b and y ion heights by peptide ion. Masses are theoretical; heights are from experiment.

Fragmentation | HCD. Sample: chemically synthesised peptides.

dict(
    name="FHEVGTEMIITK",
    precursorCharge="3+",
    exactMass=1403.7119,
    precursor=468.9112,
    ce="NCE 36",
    productMz=np.array([147.113,237.668,248.160,285.135,361.245,414.177,474.329,513.246,570.267,605.369,671.315,734.412,800.357,931.398]),
    intensity=np.array([46,2,100,82,56,76,35,15,16,27,9,8,13,4]),
    ann=["y1","y4++","y2","b2","y3","b3","y4","b4","b5","y5","b6","y6","b7","b8"]
)

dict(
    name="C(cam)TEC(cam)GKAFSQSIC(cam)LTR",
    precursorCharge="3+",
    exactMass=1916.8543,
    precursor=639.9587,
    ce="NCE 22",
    productMz=np.array([549.281,628.755,662.365,684.359,749.397,764.374,828.895]),
    intensity=np.array([100,33,33,33,67,67,100]),
    ann=["y4","b11++","y5","y12++","y6","y13++","y14++"]
)

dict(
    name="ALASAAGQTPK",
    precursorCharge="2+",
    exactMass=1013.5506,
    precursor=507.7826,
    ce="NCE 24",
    productMz=np.array([185.128,244.166,256.166,336.687,343.198,345.213,380.203,414.235,415.722,472.264,473.272,485.272,530.293,542.293,601.330,672.367,759.400,771.400,830.437]),
    intensity=np.array([68,11,32,3,15,9,4,15,24,6,3,11,47,1,67,36,65,4,100]),
    ann=["b2","y2","b3","y7++","b4","y3","y8++","b5","y9++","y10++","y4","b6","y5","b7","y6","y7","y8","b9","y9"]
)

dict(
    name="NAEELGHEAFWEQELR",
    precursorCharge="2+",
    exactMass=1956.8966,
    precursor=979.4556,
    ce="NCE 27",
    productMz=np.array([175.119,186.087,288.203,315.130,417.246,444.173,545.304,557.257,614.278,672.820,674.347,701.331,751.337,757.873,822.394,860.426,880.380,886.916,922.434,951.417,1007.495,1078.532,1098.485,1207.574,1284.564,1344.633,1401.655,1413.607,1514.739,1643.781,1670.708]),
    intensity=np.array([33,50,42,33,8,75,33,17,8,33,33,25,42,33,33,58,58,33,25,33,58,83,25,83,8,50,100,17,25,8,8]),
    ann=["y1","b2","y2","b3","y3","b4","y4","b5","b6","y10++","y5","y11++","b7","y12++","y13++","y6","b8","y14++","y15++","b9","y7","y8","b10","y9","b11","y10","y11","b12","y12","y13","b14"]
)

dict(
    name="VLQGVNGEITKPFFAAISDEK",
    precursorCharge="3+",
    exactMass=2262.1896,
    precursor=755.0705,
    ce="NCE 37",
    productMz=np.array([147.113,213.160,276.155,341.218,367.190,391.182,398.240,478.214,562.785,591.298,626.832,662.336,677.356,692.385,733.373,733.898,797.415,798.419,826.930,880.441,883.952,910.499,933.486,961.997,1026.026,1027.510,1124.562,1252.657,1353.705,1466.789,1595.832,1652.853,1766.896]),
    intensity=np.array([23,40,43,11,3,19,12,67,6,33,8,38,3,4,32,3,2,3,4,26,7,3,3,7,2,12,100,14,16,6,1,2,1]),
    ann=["y1","b2","y2","b3","y7++","y3","b4","y4","y10++","y5","y11++","y6","y12++","b13++","y7","y13++","b8","y14++","y15++","y8","y16++","b9","y17++","y18++","y19++","y9","y10","y11","y12","y13","y14","y15","y16"]
)

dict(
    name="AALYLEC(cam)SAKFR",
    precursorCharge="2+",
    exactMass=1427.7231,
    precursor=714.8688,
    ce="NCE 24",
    productMz=np.array([143.081,175.119,256.166,322.187,419.229,449.216,450.282,505.758,521.319,532.313,587.290,608.352,643.832,661.356,679.350,768.382,821.386,897.425,1010.509,1107.550,1173.572,1254.619,1286.656]),
    intensity=np.array([6,16,55,17,36,2,9,20,9,15,86,17,93,11,17,47,3,100,88,2,50,7,6]),
    ann=["b2","y1","b3","y2","b4","y7++","y3","y8++","y4","b5","y9++","y5","y10++","b6","y11++","y6","b7","y7","y8","b10","y9","b11","y10"]
)

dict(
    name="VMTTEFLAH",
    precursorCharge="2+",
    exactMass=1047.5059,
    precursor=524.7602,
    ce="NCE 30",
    productMz=np.array([156.077,227.114,231.116,332.164,340.198,359.182,475.226,487.266,616.309,717.357,818.404,949.445]),
    intensity=np.array([34,32,42,8,16,4,3,17,19,31,100,18]),
    ann=["y1","y2","b2","b3","y3","y6++","y8++","y4","y5","y6","y7","y8"]
)